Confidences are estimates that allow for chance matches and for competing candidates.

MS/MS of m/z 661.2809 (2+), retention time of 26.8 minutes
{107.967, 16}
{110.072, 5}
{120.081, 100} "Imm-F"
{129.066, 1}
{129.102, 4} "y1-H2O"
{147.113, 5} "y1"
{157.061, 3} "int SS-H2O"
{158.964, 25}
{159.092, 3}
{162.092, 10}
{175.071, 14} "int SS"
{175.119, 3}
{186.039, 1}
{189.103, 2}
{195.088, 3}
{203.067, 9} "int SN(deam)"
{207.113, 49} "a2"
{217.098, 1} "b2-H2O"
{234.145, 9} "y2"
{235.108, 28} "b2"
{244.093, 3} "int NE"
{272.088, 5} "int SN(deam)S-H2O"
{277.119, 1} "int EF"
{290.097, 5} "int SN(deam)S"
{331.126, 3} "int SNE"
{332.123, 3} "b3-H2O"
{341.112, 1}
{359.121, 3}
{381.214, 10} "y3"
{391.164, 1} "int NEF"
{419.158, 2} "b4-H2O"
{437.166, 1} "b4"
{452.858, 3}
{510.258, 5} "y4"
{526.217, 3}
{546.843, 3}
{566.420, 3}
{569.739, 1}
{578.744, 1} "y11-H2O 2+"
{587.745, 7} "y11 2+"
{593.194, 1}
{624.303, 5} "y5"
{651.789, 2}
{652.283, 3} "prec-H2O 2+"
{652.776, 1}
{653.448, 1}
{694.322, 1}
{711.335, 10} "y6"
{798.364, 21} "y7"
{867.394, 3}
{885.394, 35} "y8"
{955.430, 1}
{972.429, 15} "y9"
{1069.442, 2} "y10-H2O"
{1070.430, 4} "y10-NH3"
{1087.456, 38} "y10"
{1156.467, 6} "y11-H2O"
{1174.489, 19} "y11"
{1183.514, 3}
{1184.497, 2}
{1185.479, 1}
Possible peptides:
  FSN(deam)SSSSNEFSK 99%
PTMs: deamidation on N3
Molecular formula: C55H80N14O24
Monoisotopic mass: 1320.5470 Da
Precursor mass error: +0.2 ppm
Share of listed intensity explained: 81%
Bonds covered: 11 of 11
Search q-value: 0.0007
Protein match: Filaggrin-2 (FLG2, Q5D862)
Position in protein: 404-415
Taxon: Homo sapiens
Order not shown by the fragments: none

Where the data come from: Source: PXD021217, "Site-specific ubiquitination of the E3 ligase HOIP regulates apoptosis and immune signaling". The specimen is from Homo sapiens. Conditions of this sample: strain: HEK293T; material: cells; extract: GST-linear TUBE pulldown, in-gel tryptic digest. Protease for the digest: trypsin. The peptide ions were fragmented by HCD; the mass spectrometer was Q Exactive.